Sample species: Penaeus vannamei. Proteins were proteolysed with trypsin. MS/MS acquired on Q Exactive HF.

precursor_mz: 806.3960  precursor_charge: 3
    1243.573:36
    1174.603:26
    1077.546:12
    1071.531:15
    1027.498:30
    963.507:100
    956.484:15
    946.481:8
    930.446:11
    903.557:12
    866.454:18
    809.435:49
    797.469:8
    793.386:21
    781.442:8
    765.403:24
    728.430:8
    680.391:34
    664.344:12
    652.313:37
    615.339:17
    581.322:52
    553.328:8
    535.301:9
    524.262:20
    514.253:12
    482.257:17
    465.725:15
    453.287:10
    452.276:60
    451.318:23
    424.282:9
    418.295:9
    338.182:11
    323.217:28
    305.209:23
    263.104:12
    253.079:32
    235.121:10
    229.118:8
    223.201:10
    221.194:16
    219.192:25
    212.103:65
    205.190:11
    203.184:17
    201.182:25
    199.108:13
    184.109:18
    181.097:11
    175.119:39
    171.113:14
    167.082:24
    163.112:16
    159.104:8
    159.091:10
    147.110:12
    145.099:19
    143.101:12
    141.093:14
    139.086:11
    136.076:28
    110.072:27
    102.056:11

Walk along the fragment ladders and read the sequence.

The precursor appears at m/z 806.3960 with charge 3+; its neutral mass is 2416.166 Da.

The y series is read from the C-terminus and starts from water plus a proton (19.018):
y1 175.119: +156.101 = R
y2 338.182: +163.063 = Y
y3 524.262: +186.080 = W
y4 652.313: +128.051 = Q
y5 765.403: +113.090 = L/I
y6 866.454: +101.051 = T
y7 963.507: +97.053 = P
y8 1077.546: +114.039 = N
y9 1174.603: +97.057 = P
Subtracting the last y ion from MH+: 1242.57 = a stretch of undetermined residues

b ladder from the N-terminus, baseline proton = 1.007:
b1 452.276: +451.269 = F with the terminal +304.21
b2 581.322: +129.046 = E
b3 680.391: +99.069 = V
b4 809.435: +129.044 = E
b5 956.484: +147.049 = F
b? 1243.573: +287.089 = a stretch of undetermined residues

Result: [iTRAQ8plex]-FEVEF(287.089 Da)PNPTLQWYR, incomplete where a mass is shown. Read L as L or I.

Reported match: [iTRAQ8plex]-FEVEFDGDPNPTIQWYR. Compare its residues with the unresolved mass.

Gap 287.089 -> DGD (287.075)
Whole peptide: calculated 2416.164 Da, measured 2416.166.

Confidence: almost certain
Identified fragments: immonium E = 102.056, immonium Y = 136.076, immonium W = 159.091, int(PT-CO) = 171.113, y1 = 175.119, int(PT-H2O) = 181.097, int(PN-CO) = 184.109, int(PT) = 199.108, int(PN) = 212.103, int(EV) = 229.118, int(FD) = 263.104, y2 = 338.182, a1 = 424.282, b1 = 452.276, y7++ = 482.257, y3 = 524.262, a2 = 553.328, b2 = 581.322, y4 = 652.313, b3 = 680.391, y5 = 765.403, a4 = 781.442, b4 = 809.435, y6 = 866.454, y7-NH3 = 946.481, b5 = 956.484, y7 = 963.507, b6 = 1071.531, y8 = 1077.546, y9 = 1174.603, b8 = 1243.573